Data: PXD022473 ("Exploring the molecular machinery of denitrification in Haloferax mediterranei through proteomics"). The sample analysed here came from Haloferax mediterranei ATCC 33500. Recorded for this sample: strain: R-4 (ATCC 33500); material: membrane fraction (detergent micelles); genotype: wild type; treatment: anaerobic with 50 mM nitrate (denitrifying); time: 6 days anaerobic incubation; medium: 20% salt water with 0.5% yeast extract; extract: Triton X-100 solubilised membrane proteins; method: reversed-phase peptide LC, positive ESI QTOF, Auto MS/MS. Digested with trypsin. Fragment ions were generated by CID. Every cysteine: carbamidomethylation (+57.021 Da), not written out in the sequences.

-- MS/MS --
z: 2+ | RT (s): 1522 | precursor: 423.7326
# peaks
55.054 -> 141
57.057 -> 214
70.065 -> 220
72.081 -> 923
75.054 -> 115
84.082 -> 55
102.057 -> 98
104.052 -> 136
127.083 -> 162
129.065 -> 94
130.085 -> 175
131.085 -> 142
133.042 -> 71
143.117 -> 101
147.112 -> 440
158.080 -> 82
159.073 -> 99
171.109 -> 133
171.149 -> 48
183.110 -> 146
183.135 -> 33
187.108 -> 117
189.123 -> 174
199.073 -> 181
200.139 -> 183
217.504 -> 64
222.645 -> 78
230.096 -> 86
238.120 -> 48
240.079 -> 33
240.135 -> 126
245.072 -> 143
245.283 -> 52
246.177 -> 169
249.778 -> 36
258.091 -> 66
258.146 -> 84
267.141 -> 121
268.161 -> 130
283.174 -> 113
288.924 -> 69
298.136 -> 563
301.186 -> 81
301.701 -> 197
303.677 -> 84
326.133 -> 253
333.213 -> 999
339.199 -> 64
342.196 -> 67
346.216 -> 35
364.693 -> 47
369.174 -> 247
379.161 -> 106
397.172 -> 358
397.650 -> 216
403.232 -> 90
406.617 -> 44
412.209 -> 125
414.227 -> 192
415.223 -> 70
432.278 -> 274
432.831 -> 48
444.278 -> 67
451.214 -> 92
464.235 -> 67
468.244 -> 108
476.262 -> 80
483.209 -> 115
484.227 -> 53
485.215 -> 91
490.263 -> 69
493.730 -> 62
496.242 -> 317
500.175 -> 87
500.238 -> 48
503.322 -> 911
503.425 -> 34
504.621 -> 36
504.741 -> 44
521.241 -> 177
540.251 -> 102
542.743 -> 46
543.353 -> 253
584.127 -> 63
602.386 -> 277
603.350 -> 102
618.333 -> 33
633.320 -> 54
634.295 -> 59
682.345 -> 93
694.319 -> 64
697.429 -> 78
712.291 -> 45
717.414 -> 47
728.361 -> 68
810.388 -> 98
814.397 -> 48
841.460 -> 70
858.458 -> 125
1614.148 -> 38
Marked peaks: 147.112 (y1 +K) | 246.177 (y2 +V) | 333.213 (y3 +S) | 432.278 (y4 +V) | 503.322 (y5 +A) | 602.386 (y6 +V) | 301.701 (y6^2) | 717.414 (y7 +D) | 130.085 (y1-NH3) | 326.133 (b3-H2O) | 397.172 (b4-H2O) | 496.242 (b5-H2O) | 682.345 (b7-H2O) | 102.057 (a1) | 415.223 (p-NH3^2) | 240.135 (internal AVS-H2O) | 258.146 (internal AVS) | 72.081 (imm V) | 84.082 (imm K-NH3)
Candidates, best first: {"EDVAVSVK": "confident, 99%"}
PTMs: none; Formula: C36H63N9O14; Monoisotopic mass: 845.4494 Da; Source protein: FAD-dependent oxidoreductase (fixC, I3R5W1); Protein positions: 202-209; Protein's organism: Haloferax mediterranei